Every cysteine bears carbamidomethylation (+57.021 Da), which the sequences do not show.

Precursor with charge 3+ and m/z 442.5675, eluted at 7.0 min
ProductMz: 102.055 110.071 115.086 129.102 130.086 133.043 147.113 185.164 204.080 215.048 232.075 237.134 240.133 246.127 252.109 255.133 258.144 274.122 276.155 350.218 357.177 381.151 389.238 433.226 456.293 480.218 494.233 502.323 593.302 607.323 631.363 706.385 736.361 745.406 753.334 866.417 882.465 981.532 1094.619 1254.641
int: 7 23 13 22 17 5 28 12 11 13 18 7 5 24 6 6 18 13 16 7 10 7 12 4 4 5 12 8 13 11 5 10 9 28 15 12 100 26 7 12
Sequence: ACLVHNELLEK (very high, 99%)
Modifications: only the fixed ones
Precursor mass error: -0.2 ppm
Matched intensity: 79%
Order taken from the database: none
Annotation:
882.465,y_7
745.406,y_6
147.113,y_1
981.532,y_8
246.127,int. CL-CO
110.071,immonium H
129.102,y_1-H2O
258.144,y_2-H2O
232.075,b_2
130.086,y_1-NH3
276.155,y_2
274.122,int. CL
494.233,int. HNEL
1254.641,y_10
389.238,y_3
204.080,a_2
357.177,int. NEL
502.323,y_4
237.134,int. VH
1094.619,y_9
350.218,int. LVH
102.055,immonium E
381.151,int. HNE
252.109,int. HN
631.363,y_5
133.043,immonium C(cam)
480.218,int. VHNE
433.226,y_7-NH3++

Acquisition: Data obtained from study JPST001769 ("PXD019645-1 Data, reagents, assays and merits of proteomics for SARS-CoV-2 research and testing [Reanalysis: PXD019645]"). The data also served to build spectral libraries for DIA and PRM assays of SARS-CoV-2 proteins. The digestion used trypsin. These spectra were measured on Orbitrap Fusion Lumos.